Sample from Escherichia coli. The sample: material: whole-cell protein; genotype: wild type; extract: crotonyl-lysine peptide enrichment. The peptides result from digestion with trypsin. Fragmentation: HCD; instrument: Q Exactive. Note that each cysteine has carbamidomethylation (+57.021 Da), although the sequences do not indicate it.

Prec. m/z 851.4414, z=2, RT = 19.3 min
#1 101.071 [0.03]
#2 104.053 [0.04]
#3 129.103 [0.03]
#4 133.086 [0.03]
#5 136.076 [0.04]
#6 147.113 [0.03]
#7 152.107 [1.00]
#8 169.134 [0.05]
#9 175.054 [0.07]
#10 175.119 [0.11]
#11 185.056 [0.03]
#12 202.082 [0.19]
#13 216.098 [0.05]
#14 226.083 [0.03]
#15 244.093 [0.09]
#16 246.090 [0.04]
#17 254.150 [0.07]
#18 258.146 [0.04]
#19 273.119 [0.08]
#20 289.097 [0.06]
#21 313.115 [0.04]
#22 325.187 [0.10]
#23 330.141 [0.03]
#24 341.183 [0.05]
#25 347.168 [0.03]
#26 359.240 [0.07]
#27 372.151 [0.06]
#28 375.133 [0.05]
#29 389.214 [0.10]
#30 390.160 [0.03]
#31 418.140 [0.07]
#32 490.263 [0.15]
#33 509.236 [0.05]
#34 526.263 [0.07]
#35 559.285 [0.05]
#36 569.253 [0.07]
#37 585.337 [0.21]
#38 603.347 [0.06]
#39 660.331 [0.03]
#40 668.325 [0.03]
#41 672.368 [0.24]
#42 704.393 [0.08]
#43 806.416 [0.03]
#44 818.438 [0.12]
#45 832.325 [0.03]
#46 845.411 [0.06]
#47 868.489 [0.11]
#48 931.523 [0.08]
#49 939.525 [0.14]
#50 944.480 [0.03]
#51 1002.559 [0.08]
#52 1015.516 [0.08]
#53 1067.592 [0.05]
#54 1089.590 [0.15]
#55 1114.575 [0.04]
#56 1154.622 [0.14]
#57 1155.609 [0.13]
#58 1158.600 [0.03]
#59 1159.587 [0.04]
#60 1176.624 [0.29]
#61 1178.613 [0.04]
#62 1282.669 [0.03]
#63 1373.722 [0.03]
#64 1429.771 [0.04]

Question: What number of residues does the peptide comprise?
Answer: It contains 16 residues.

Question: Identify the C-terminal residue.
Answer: Lysine [K].

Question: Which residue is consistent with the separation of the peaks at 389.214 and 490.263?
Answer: gap=101.049; residue=threonine (T); residue mass=101.048

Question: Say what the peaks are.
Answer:
147.113 y1 +K
389.214 y3 +NQ
490.263 y4 +T
603.347 y5 +L
704.393 y6 +T
818.438 y7 +N
931.523 y8 +L
1002.559 y9 +A
1089.590 y10 +S
1176.624 y11 +S
1429.771 y13 +GK(cr)
202.082 b2 +SN
273.119 b3 +A
330.141 b4 +G
526.263 b5 +K(cr)
129.103 y1-18
258.146 y2-17
585.337 y5-18
1159.587 y11-17
185.056 b2-17
313.115 b4-17
509.236 b5-17
325.187 int(AGK(cr))
341.183 int(GK(cr)S)
101.071 imm. Q

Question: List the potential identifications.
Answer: SNAGK(cr)SSALNTLTNQK
Certainty: 99%

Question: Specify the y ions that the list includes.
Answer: y1, y3, y4, y5, y6, y7, y8, y9, y10, y11 and y13.

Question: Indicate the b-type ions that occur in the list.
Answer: b2, b3, b4 and b5.

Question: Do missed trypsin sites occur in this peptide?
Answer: No missed cleavages.

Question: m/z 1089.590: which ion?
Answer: You are looking at y10 at m/z 1089.590, which corresponds to the last 10 residues (SALNTLTNQK), charge 1+.